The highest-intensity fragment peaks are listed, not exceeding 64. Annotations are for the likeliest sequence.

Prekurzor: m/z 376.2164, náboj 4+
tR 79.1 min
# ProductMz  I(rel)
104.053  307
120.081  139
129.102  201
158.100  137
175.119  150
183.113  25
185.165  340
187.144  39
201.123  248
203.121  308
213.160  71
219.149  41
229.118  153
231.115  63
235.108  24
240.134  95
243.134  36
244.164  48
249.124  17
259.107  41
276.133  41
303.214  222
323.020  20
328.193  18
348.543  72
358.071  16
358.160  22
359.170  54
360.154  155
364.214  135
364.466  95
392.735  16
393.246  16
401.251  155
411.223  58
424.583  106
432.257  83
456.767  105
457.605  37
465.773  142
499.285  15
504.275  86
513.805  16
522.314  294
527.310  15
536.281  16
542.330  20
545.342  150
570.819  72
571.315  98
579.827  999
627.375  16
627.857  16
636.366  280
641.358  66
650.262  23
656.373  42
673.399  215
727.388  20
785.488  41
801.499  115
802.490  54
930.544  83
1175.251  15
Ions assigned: 175.119 (y1 +R), 303.214 (y2 +K), 432.257 (y3 +E), 545.342 (y4 +I), 673.399 (y5 +Q), 801.499 (y6 +K), 401.251 (y6^2), 930.544 (y7 +E), 465.773 (y7^2), 522.314 (y8^2 +L), 348.543 (y8^3), 579.827 (y9^2 +D), 636.366 (y10^2 +I), 424.583 (y10^3), 457.605 (y11^3 +V), 231.115 (b2 +MV), 656.373 (y5-17), 392.735 (y6-17^2), 456.767 (y7-18^2), 513.805 (y8-17^2), 570.819 (y9-18^2), 571.315 (y9-17^2), 627.857 (y10-17^2), 203.121 (a2), 185.165 (int. VI-28), 201.123 (int. ID-28), 213.160 (int. VI), 229.118 (int. ID), 243.134 (int. LE), 358.160 (int. DLE), 499.285 (int. LEKQ), 104.053 (immonium M)
Candidate sequences:
- MVIDLEKQIEKR [99%]
Modifications: none | Molecular formula: C65H116N18O20S | Explained intensity: 74% | Bond coverage: 11 of 11 | Protein match: Pre-mRNA-splicing factor SYF2 (SYF2, O95926) | Residues: 182-193 | Organism: Homo sapiens | Precursor neutral mass: 1500.836 Da | Residues the ladder does not order: none

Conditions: Source organism: Homo sapiens. Sample details: strain: HEK293T; material: cells. Digestion: trypsin. Method used for fragmentation: HCD.